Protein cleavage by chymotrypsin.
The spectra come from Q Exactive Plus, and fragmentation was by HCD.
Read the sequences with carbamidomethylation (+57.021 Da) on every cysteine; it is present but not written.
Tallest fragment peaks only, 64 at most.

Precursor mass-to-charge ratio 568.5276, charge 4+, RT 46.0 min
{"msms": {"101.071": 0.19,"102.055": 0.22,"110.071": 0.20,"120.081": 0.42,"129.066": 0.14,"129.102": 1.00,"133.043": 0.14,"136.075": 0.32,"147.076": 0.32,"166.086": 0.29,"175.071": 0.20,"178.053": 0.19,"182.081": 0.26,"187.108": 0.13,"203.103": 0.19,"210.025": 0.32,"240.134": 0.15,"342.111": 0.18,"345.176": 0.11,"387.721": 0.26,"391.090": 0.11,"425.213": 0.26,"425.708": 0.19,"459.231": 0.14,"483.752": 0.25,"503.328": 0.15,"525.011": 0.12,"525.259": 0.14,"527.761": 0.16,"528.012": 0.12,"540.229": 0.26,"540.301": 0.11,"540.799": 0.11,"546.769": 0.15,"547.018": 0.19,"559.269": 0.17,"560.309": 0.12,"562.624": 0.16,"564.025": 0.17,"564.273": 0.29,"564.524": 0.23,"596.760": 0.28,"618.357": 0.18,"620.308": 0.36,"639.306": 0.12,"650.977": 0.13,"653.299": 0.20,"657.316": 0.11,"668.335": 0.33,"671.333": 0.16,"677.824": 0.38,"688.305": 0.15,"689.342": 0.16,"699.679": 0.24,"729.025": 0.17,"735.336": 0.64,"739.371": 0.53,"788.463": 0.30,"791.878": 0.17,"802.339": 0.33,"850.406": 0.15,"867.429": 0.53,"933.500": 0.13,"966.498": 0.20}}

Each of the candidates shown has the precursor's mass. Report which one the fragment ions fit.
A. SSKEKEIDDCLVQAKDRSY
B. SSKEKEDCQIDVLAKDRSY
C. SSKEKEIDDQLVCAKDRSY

A (SSKEKEIDDCLVQAKDRSY). b and y ions that find a matching peak: 18 for A, 10 for B and 14 for C.

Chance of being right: 0.99
Fragment assignments: imm. Q (101.071); imm. E (102.055); imm. C(cam) (133.043); imm. Y (136.075); a2 (147.076); b2 (175.071); y1 (182.081); b6^2 (345.176); int DDC (391.090); y3 (425.213); y7-NH3^2 (425.708); b8^2 (459.231); y8^2 (483.752); y17^4 (525.011); y17^4 iso1 (525.259); y18^4 (546.769); y18^4 iso1 (547.018); p-H2O^4 (564.025); p-NH3^4 (564.273); p-NH3^4 iso1 (564.524); b10^2 (596.760); y10^2 (620.308); b11^2 (653.299); y5 (668.335); b6-H2O (671.333); y11^2 (677.824); b6 (689.342); y17^3 (699.679); y12^2 (735.336); y6 (739.371); y13^2 (791.878); y7-NH3 (850.406); y7 (867.429); y8 (966.498)